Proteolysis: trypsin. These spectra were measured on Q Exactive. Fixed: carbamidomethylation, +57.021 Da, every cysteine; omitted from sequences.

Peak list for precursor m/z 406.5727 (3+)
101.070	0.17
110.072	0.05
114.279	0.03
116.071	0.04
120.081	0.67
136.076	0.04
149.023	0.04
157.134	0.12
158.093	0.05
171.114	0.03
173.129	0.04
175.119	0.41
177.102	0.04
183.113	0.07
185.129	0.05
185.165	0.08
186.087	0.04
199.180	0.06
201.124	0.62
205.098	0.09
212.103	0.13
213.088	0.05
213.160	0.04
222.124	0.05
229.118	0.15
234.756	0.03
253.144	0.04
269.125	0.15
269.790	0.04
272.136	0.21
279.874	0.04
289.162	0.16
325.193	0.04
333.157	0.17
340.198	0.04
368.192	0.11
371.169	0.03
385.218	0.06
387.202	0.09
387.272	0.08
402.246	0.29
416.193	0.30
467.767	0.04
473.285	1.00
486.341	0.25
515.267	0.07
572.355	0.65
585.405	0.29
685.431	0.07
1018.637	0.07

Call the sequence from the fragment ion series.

The 3+ precursor ion, m/z 406.5727, has neutral mass 1216.696 Da.

Reading the y ions from the C-terminus, with water plus a proton (19.018) as the start:
y1 175.119: +156.101 = R
y2 289.162: +114.043 = N
y3 402.246: +113.084 = L/I
y4 473.285: +71.039 = A
y5 572.355: +99.070 = V
y6 685.431: +113.076 = L/I
Subtract the last y ion from the whole peptide (MH+): 532.27 = an unassigned stretch

The b-ion series, read from the N-terminus, with a start of 1.007 (one proton):
b2 205.098: +204.091 = a mass that would fit F + G
b3 333.157: +128.059 = Q

b 333.157 plus y 685.431 differs from the neutral mass plus two protons by 200.12 = a mass that would fit L/I + S, or T + V

From these steps alone: [204.091 Da]Q[200.12 Da]LVALNR. L stands for leucine or isoleucine, which have the same mass.

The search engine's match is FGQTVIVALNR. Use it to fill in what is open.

FG accounts for the 204.091 gap (calc. 204.090).
TV accounts for the 200.12 gap (calc. 200.116).
Calculated mass 1216.693 Da; observed 1216.696 Da.

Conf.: firm
Peak identities:
y4 473.285
F immonium 120.081
y5 572.355
internal-TV 201.124
y1 175.119
b4-H2O 416.193
y3 402.246
y2-NH3 272.136
b3 333.157
Q immonium 101.070
y2 289.162
internal-AL-CO 157.134
b2 205.098
internal-VI-CO 185.165
b5-H2O 515.267
y6 685.431
internal-TV-H2O 183.113
y3-NH3 385.218
internal-AL 185.129
y1-NH3 158.093
internal-TV-CO 173.129
internal-VI 213.160
internal-GQ 186.087
a2 177.102
internal-VA 171.114